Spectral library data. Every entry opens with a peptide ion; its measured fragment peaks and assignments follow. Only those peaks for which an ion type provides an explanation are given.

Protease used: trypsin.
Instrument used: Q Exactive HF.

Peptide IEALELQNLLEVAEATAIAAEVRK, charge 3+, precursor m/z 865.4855
157.133 11 internal AL-CO
185.128 14 internal AL
201.087 13 internal EA
215.139 43 a2
243.133 94 b2
314.170 100 b3
356.191 13 internal LQN
356.217 11 internal LEL
399.259 12 a4
402.281 10 y3
427.254 17 b4
443.212 18 internal EALE
469.274 8 internal LQNL
470.258 8 internal NLLE
531.323 9 y4
556.296 18 b5
602.361 18 y5
673.397 36 y6
729.403 7 y14²⁺
729.900 7 y14²⁺+i
785.941 13 y15²⁺
786.476 23 y7
857.518 19 y8
899.504 18 y17²⁺
955.027 14 y18-NH3²⁺
958.566 30 y9
963.533 19 y18²⁺
1020.077 19 y19²⁺
1024.562 9 b9
1029.601 25 y10
1084.597 20 y20²⁺
1158.646 27 y11
1176.659 9 y22²⁺
1229.681 44 y12
1328.751 21 y13
1457.793 25 y14
1570.880 15 y15
Estimated confidence: 0.99

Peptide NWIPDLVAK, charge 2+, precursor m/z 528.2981
129.102 15 y1-H2O
130.086 6 y1-NH3
147.112 8 y1
159.091 21 Imm-W
185.164 3 internal LV-CO
201.123 8 y2-NH3
213.086 14 internal PD
213.159 6 internal LV
218.150 11 y2
273.134 94 a2
283.118 11 b2-H2O
284.102 13 b2-NH3
301.129 41 b2
317.218 8 y3
321.694 6 y6²⁺
326.170 44 internal IPD
414.213 20 b3
425.239 22 internal PDLV
430.301 16 y4
496.275 14 internal PDLVA
545.328 3 y5
642.380 100 y6
755.463 32 y7
Estimated confidence: 0.99

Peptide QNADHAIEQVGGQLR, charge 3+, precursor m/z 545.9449
101.071 18 a1
110.071 8 Imm-H
175.118 23 y1
243.108 7 b2
274.613 17 b5-H2O²⁺
310.132 15 b6-H2O²⁺
411.161 7 b4-H2O
473.280 9 y4
495.224 12 b9-H2O²⁺
530.302 100 y5
548.219 7 b5-H2O
549.202 12 b5-NH3
619.257 9 b6-H2O
620.239 21 b6-NH3
629.370 37 y6
637.267 7 b6
733.322 17 b7-NH3
740.397 8 y7-NH3
757.427 14 y7
862.365 15 b8-NH3
879.396 8 b8
886.470 14 y8
990.420 8 b9-NH3
Estimated confidence: 0.99

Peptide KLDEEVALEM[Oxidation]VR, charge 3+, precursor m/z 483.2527
175.119 71 y1
274.187 21 y2
421.222 27 y3
429.198 44 internal EEVA
486.266 76 y4-CH4SO
550.265 100 y4
587.304 20 a5
599.350 70 y5-CH4SO
615.298 65 b5
663.349 74 y5
670.388 56 y6-CH4SO
686.370 18 a6
714.368 46 b6
734.387 46 y6
785.403 33 b7
Estimated confidence: 0.99

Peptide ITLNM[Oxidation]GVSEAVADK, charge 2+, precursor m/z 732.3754
129.102 100 y1-H2O
130.086 19 y1-NH3
147.113 52 y1
187.144 57 a2
197.128 61 b2-H2O
215.138 88 b2
228.134 19 internal LN
244.129 17 y2-H2O
262.140 45 y2
310.212 17 b3-H2O
329.182 16 internal TLN
333.176 70 y3
503.281 18 y5
568.765 34 y11²⁺
719.353 93 y7
723.366 17 parent-H2O²⁺
875.445 91 y9
1022.474 18 y10
1072.522 21 y11-CH4SO
1136.522 46 y11
Estimated confidence: 0.99